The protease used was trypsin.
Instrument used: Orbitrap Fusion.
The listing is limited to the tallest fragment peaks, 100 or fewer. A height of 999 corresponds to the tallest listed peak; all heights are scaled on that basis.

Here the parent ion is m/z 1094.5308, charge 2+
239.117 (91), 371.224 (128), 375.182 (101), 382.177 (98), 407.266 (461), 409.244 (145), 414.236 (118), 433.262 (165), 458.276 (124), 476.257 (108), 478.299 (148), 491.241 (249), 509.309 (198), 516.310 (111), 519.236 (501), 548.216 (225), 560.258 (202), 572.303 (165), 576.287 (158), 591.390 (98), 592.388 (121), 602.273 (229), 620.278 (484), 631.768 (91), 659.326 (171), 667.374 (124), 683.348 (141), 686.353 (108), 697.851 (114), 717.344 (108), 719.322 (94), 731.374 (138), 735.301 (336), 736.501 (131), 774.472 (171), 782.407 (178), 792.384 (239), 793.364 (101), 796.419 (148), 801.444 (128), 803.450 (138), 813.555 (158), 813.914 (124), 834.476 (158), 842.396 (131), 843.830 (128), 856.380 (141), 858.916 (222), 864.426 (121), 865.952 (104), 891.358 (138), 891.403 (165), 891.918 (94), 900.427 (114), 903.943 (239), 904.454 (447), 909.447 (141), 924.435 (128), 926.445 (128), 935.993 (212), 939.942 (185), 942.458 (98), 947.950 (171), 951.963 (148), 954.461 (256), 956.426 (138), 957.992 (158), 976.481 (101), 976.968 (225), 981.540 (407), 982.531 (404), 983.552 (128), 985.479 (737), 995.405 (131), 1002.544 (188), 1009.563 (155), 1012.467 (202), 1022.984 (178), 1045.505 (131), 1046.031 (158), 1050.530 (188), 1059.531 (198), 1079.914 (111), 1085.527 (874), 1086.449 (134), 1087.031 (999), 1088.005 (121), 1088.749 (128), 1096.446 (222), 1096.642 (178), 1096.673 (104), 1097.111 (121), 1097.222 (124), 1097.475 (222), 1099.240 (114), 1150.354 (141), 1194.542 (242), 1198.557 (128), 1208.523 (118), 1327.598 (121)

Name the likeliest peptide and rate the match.
AFYHTDEETIFLENALFK
Reliability: almost certain

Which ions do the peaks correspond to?
1085.527  p-H2O^2+
985.479  y16^2+
519.236  b4
620.278  b5
407.266  y3
981.540  y8
735.301  b6
491.241  a4
903.943  y15^2+
602.273  b5-H2O
976.968  y16-NH3^2+
1012.467  b17-H2O^2+
947.950  b16^2+
891.403  b15^2+
834.476  y7
478.299  y4
976.481  y16-H2O^2+
382.177  b3